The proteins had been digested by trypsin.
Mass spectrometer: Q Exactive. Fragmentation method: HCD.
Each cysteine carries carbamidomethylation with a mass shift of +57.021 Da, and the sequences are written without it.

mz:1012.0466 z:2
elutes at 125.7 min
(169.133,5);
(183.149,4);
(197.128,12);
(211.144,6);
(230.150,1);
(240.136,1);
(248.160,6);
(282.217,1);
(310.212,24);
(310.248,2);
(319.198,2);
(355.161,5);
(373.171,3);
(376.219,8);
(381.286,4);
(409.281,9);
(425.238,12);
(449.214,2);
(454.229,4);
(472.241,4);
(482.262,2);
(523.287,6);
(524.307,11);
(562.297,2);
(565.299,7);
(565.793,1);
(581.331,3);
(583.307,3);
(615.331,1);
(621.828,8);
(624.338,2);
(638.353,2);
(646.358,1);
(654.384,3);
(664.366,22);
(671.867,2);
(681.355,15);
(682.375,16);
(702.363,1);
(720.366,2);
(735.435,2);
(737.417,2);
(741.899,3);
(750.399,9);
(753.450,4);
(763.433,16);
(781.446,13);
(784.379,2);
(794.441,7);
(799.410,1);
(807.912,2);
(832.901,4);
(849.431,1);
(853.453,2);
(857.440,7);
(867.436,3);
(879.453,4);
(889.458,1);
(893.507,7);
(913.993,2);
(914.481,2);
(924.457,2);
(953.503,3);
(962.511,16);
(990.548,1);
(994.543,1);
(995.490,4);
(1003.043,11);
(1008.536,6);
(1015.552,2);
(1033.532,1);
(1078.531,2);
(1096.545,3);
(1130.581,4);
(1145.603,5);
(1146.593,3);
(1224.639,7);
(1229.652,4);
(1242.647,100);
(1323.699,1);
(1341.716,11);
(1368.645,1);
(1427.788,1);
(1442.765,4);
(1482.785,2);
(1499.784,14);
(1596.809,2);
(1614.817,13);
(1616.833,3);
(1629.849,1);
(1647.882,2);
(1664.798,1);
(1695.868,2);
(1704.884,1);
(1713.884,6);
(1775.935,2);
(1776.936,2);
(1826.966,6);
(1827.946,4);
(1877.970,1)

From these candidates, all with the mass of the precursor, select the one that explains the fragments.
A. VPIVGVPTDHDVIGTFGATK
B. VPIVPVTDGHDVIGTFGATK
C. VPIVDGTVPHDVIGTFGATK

Option: C; peptide: VPIVDGTVPHDVIGTFGATK. The number of matched b and y ions is 29 for A, 29 for B and 39 for C.

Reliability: 99%
Annotation: 248.160 (y2), 319.198 (y3), 376.219 (y4), 523.287 (y5), 624.338 (y6), 681.355 (y7), 794.441 (y8), 893.507 (y9), 1008.536 (y10), 1145.603 (y11), 1242.647 (y12), 621.828 (y12(2+)), 1341.716 (y13), 1442.765 (y14), 1499.784 (y15), 750.399 (y15(2+)), 1614.817 (y16), 807.912 (y16(2+)), 1713.884 (y17), 857.440 (y17(2+)), 1826.966 (y18), 913.993 (y18(2+)), 962.511 (y19(2+)), 197.128 (b2), 310.212 (b3), 409.281 (b4), 524.307 (b5), 581.331 (b6), 682.375 (b7), 781.446 (b8), 1015.552 (b10), 1130.581 (b11), 565.793 (b11(2+)), 1229.652 (b12), 615.331 (b12(2+)), 671.867 (b13(2+)), 1647.882 (b16), 1704.884 (b17), 1775.935 (b18), 230.150 (y2-H2O), 1224.639 (y12-H2O), 1323.699 (y13-H2O), 1596.809 (y16-H2O), 1695.868 (y17-H2O), 953.503 (y19-H2O(2+)), 664.366 (b7-H2O), 763.433 (b8-H2O), 1482.785 (b15-H2O), 741.899 (b15-H2O(2+)), 1629.849 (b16-H2O), 169.133 (a2), 282.217 (a3), 381.286 (a4), 654.384 (a7), 753.450 (a8), 1003.043 (parent-H2O(2+)), 183.149 (internal-PI-CO), 211.144 (internal-PI), 373.171 (internal-VDGT), 425.238 (internal-PIVD), 449.214 (internal-VPHD), 482.262 (internal-PIVDG), 562.297 (internal-PHDVI), 583.307 (internal-PIVDGT), 1776.936 (b18 iso1)